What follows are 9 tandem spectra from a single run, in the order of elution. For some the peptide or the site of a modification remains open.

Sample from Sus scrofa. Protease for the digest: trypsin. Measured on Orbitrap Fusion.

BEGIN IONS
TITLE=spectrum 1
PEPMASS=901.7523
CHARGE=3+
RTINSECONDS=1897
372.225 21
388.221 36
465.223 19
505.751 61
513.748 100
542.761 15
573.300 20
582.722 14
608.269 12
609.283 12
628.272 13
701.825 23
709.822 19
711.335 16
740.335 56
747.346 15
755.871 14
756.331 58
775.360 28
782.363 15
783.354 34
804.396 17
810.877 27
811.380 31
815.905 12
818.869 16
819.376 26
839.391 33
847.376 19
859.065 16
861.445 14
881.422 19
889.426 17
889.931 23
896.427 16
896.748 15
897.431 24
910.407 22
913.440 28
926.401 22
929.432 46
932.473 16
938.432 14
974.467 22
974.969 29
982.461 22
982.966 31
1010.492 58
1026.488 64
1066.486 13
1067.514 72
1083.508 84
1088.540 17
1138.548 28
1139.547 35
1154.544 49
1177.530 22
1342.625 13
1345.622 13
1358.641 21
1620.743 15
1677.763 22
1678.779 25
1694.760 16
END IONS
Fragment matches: y4 (388.221) | y6 +GQ (573.300) | y10 (929.432) | y10++ (465.223) | y11 +P (1026.488) | y11++ (513.748) | y12 +G (1083.508) | y13 +A (1154.544) | y15 +GF (1358.641) | y20++ (897.431) | y22++ +PG (974.467) | y28+++ (859.065) | b8 (756.331) | b10 +PG (910.407) | b13 +PP(ox)G (1177.530) | b15 +PA (1345.622) | b16++ +G (701.825) | b17++ +F (775.360) | b18 +A (1620.743) | b18++ (810.877) | b19 +G (1677.763) | b19++ (839.391) | y12-NH3 (1066.486) | y19-H2O (1678.779) | b7-H2O (609.283) | P(ox)GDRGE internal (628.272) | b18++ 13C (811.380) | y22++ 13C (974.969)
Top candidate: GAP(ox)GDRGEPGPP(ox)GPAGFAGPP(ox)GADGQP(ox)GAK
Conf.: outside chance, 20%
Next best: GAPGDRGEP(ox)GPP(ox)GPAGFAGPP(ox)GADGQP(ox)GAK - outside chance, 10%; GAP(ox)GDRGEP(ox)GPPGPAGFAGPP(ox)GADGQP(ox)GAK - outside chance, 5%
Same sequence; the site is what is uncertain.

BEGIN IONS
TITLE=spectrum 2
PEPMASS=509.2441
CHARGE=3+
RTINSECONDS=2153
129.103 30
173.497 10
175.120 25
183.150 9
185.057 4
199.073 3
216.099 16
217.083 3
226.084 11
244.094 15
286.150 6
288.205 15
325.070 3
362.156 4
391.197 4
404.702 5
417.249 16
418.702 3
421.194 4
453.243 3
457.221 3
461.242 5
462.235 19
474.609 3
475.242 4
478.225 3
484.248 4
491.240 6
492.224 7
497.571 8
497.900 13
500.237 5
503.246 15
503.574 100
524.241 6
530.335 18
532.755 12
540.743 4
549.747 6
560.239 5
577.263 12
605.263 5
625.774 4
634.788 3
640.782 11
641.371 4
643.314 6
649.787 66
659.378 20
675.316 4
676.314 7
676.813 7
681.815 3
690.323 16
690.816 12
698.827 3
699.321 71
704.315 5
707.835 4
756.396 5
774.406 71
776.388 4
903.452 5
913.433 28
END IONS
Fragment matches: y1 +R (175.120) | y3 +SE (391.197) | y4 +A (462.235) | y5 +D (577.263) | y9++ (549.747) | y11++ +AE (649.787) | y12++ +V (699.321) | b6++ (362.156) | b7++ +L (418.702) | b8++ +L (475.242) | b9++ +D (532.755) | b12++ +ASE (676.314) | y2-H2O (286.150) | y5-NH3 (560.239) | y9-H2O++ (540.743) | y10-H2O++ (605.263) | y11-H2O++ (640.782) | b9-NH3++ (524.241) | parent-H2O+++ (503.246) | parent-NH3+++ (503.574) | SE-H2O internal (199.073) | SE internal (217.083) | b12++ 13C (676.813)
Top candidate: KVAEQELLDASER plus a calcium ion in place of two protons (+37.947 Da), site not determined
Conf.: probable, 90%
Next best: -

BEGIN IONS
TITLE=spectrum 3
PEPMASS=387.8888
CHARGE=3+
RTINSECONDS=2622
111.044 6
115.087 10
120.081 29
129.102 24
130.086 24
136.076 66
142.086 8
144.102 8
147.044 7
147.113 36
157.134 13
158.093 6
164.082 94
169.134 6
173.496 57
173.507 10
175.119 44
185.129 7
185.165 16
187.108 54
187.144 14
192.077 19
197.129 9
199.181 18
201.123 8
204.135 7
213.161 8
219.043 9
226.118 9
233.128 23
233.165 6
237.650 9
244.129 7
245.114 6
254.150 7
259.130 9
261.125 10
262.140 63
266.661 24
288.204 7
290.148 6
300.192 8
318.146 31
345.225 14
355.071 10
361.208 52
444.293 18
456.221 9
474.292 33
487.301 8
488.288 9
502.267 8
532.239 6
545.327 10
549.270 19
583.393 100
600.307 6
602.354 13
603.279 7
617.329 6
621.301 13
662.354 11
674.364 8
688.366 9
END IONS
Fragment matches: y1 +K (147.113) | y2 +D (262.140) | y3 +V (361.208) | y4 +L (474.292) | y4++ (237.650) | y5 +A (545.327) | y6 +G (602.354) | b2 +LK(cm) (300.192) | b5 +PYG (617.329) | b6 +A (688.366) | y1-H2O (129.102) | y1-NH3 (130.086) | y2-H2O (244.129) | y2-NH3 (245.114) | b2-NH3++ (142.086) | b5-NH3 (600.307) | PYG internal (318.146) | PYGAL internal (502.267) | Y immonium (136.076)
Top candidate: LK(cm)PYGALVDK
Conf.: favoured, 70%
Next best: -

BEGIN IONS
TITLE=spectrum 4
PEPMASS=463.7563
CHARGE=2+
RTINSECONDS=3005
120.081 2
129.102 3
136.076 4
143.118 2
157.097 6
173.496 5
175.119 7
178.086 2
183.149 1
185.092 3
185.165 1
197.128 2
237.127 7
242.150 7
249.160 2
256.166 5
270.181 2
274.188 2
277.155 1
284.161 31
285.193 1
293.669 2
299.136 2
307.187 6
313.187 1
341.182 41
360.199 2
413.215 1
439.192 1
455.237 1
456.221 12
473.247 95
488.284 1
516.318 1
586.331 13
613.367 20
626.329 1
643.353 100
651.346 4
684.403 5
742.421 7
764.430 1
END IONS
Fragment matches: -
Top candidate: no peptide assigned

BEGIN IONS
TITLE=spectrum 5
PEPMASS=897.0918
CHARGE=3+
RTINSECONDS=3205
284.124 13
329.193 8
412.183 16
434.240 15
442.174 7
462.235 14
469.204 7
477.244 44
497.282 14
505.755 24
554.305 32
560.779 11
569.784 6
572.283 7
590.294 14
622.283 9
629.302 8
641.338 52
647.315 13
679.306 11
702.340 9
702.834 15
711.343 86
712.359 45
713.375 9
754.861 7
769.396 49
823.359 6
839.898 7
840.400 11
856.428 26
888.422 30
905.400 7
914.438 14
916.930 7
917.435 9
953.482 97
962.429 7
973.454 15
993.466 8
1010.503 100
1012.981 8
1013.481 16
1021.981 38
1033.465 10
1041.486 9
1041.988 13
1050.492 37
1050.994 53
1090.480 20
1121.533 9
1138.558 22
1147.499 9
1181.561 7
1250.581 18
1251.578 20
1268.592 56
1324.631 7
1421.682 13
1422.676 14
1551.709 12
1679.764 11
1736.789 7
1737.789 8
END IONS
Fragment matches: y3 +GPR (329.193) | y5 +PA (497.282) | y6 +G (554.305) | y7 +S (641.338) | y9 +GA (769.396) | y10 +S (856.428) | y11 +P (953.482) | y11++ (477.244) | y12 +G (1010.503) | y12++ (505.755) | y13 +Q (1138.558) | y13++ (569.784) | y15 +GE (1324.631) | y16 +P (1421.682) | y16++ (711.343) | y17++ +S (754.861) | y19++ +P(ox)G (839.898) | y20++ +P (888.422) | y21++ +G (916.930) | y22++ +P(ox) (973.454) | y23++ +P (1021.981) | y24++ +G (1050.492) | b5 (462.235) | b6 +Q (590.294) | b7 +G (647.315) | b10 +PP(ox)G (914.438) | b13 +PP(ox)G (1181.561) | b14 +S (1268.592) | b16 +PG (1422.676) | b17 +E (1551.709) | b18 +Q (1679.764) | b19 +G (1736.789) | y13-NH3 (1121.533) | y13-H2O++ (560.779) | y16-H2O++ (702.340) | y16-NH3++ (702.834) | y23-H2O++ (1012.981) | y24-H2O++ (1041.486) | y24-NH3++ (1041.988) | b6-H2O (572.283) | b7-H2O (629.302) | b14-H2O (1250.581) | a5 (434.240) | PGE internal (284.124) | PGEQ internal (412.183) | PGEQG internal (469.204) | y19++ 13C (840.400) | y21++ 13C (917.435) | y23-H2O++ 13C (1013.481) | y24++ 13C (1050.994) | b14-H2O 13C (1251.578) | b19 13C (1737.789)
Top candidate: GFSGLQGPP(ox)GPP(ox)GSPGEQGPSGASGPAGPR
Conf.: favoured, 70%
Next best: -

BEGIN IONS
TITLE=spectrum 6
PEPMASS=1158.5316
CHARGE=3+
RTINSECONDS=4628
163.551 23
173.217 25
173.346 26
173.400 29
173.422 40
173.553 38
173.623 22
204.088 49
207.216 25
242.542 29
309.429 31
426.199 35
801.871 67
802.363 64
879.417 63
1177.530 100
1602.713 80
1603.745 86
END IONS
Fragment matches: y11 (1177.530) | y15 (1602.713) | y15++ (801.871) | b18++ (879.417) | PEAQ internal (426.199)
Top candidate: ETHPPAPEAEAGEAELGALPEAQPAC(cm)GELSEGTR picked at isotope +1
Conf.: uncertain, 60%
Next best: -

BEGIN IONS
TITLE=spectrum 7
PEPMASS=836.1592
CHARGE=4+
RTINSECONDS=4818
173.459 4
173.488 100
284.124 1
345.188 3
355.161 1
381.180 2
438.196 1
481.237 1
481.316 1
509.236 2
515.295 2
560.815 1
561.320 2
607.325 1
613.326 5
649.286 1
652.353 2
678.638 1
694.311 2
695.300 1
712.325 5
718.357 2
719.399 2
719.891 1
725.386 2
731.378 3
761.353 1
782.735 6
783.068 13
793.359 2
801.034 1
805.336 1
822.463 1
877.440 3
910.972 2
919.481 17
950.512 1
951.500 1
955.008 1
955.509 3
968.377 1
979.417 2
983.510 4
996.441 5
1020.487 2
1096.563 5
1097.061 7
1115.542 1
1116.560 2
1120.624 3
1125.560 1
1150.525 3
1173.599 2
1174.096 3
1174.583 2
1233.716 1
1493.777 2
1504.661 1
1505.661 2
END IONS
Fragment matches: y3 +P(ox)GR (345.188) | y5 +GL (515.295) | y6 +H (652.353) | y8 +GL (822.463) | y9 +Q (950.512) | y11 +GL (1120.624) | y11++ (560.815) | y12 +I (1233.716) | y14++ +GF (719.399) | y18++ (919.481) | y18+++ (613.326) | y19++ +A (955.008) | y20++ +G (983.510) | y22++ +PE (1096.563) | y22+++ (731.378) | y24++ +PG (1173.599) | y24+++ (782.735) | y27+++ +P(ox)GN (877.440) | b8 (712.325) | b11 +P(ox)GN (996.441) | b13 +PG (1150.525) | b17 (1504.661) | y18-NH3++ (910.972) | y23-NH3++ (1116.560) | b6-NH3 (509.236) | b8-H2O (694.311) | b8-NH3 (695.300) | b11-NH3 (979.417) | GPE internal (284.124) | PEGA internal (355.161) | PGPE internal (381.180) | PGPEG internal (438.196) | y24+++ 13C (783.068) | y19++ 13C (955.509) | y22++ 13C (1097.061) | y24++ 13C (1174.096) | b17 13C (1505.661)
Top candidate: GVQGPSGEP(ox)GNPGPEGAP(ox)GTEGFIGLQGLHGLP(ox)GR
Conf.: uncertain, 40%
Next best: -

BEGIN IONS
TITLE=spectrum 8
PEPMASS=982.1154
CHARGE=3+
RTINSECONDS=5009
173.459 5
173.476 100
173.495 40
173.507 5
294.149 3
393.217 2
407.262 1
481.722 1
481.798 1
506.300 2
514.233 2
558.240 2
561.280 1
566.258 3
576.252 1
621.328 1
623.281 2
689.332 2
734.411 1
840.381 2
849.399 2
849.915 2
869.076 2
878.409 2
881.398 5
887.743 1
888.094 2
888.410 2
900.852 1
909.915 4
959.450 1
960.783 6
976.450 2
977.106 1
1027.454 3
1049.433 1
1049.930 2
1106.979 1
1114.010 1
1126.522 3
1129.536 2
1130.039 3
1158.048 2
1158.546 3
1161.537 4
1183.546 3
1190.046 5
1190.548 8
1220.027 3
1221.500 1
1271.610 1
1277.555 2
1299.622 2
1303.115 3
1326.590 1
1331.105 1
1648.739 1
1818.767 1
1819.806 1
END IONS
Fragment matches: y2 +M(ox)K (294.149) | y3 +V (393.217) | y4 +I (506.300) | y5 +D (621.328) | y6 +L (734.411) | y14 (1648.739) | y15++ +P(ox) (881.398) | y16++ +G (909.915) | y17++ +V (959.450) | y21++ (1161.537) | y22++ +G (1190.046) | y25++ +GPQ (1331.105) | y25+++ (887.743) | b6 (566.258) | b7 +G (623.281) | b11 (1027.454) | b11++ (514.233) | b12 +V (1126.522) | b13 +G (1183.546) | b21++ (1049.433) | b24++ +ILD (1220.027) | y15-CH4SO++ (849.399) | y21-CH4SO++ (1129.536) | y22-CH4SO++ (1158.048) | parent-CH4SO+++ (960.783) | parent-NH3+++ (976.450) | PP(ox)GHVG internal (561.280) | b21++ 13C (1049.930) | y21-CH4SO++ 13C (1130.039) | y22-CH4SO++ 13C (1158.546) | y22++ 13C (1190.548)
Top candidate: GPEGPQGPP(ox)GHVGP(ox)P(ox)GPDEC(cm)EILDIVM(ox)K
Conf.: outside chance, 30%
Next best: -

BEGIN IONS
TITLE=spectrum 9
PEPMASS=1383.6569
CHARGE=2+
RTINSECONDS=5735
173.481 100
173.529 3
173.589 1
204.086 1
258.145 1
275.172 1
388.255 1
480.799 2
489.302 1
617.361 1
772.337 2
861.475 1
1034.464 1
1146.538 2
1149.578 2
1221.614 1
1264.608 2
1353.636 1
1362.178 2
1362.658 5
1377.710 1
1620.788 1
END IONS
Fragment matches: y2 +QK (275.172) | y3 +I (388.255) | y4 +T (489.302) | y5 +Q (617.361) | y7 +SR(cit) (861.475) | y10 +SSN (1149.578) | y11 +D (1264.608) | y12 +L (1377.710) | y15 +GDA (1620.788) | b7 (772.337) | b10 +FNL (1146.538) | y2-NH3 (258.145)
Top candidate: LLEDGEDFNLGDALDSSNSR(cit)QTIQK
Conf.: outside chance, 35%
Next best: -